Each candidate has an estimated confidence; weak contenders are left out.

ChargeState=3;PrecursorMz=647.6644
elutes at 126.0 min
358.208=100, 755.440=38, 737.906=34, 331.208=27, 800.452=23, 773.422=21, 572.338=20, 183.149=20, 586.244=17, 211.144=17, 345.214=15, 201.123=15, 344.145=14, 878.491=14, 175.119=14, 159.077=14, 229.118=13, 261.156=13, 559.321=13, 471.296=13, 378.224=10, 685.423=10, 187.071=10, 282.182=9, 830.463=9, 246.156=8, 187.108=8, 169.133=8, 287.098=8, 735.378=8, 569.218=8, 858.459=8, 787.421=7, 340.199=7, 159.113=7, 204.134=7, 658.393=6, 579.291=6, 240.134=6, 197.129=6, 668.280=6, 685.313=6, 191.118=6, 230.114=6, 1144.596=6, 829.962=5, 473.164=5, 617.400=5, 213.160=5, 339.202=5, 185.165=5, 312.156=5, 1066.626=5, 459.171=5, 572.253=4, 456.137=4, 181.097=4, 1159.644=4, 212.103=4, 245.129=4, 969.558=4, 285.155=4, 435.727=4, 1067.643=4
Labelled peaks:
204.134: y2
261.156: y3
358.208: y4
471.296: y5
572.338: y6
685.423: y7
800.452: y8
187.071: b2
473.164: b5
586.244: b6
685.313: b7
187.108: y2-NH3
340.199: y4-H2O
456.137: b5-NH3
569.218: b6-NH3
668.280: b7-NH3
159.077: a2
212.103: internal-PGG
285.155: internal-GNL
287.098: internal-DGN
344.145: internal-LDD
459.171: internal-DDLD
Peptide: DADGNLVLDDLDLTLPGGK
Reliability: 0.99
Close rivals: none
Modifications: none; Chemical formula: C83H137N21O32; Theoretical neutral mass: 1939.9739 Da; Error: -1.3 ppm; Share of listed intensity explained: 42%; Source protein: ABC transporter, transmembrane ATP-binding protein, putative (SPO0574, Q5LVX1); Protein positions: 387-405; Taxon: Ruegeria pomeroyi; Order not shown by the fragments: D1-A2, D3-N5, L8-L11, G18-K19
Probably mixed in: IKELEGVLSLADVIDPTK [z=3] - y3 345.214, y7 787.421, y8 858.459, b9 969.558

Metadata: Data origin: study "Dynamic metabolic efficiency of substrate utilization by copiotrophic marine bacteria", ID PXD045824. The study's record names Alteromonas macleodii and Ruegeria pomeroyi DSS-3. Recorded for this sample: strain: DSS-3; material: cells; medium: acetate. Enzymatic digestion was performed using trypsin. The instrument was Orbitrap Fusion.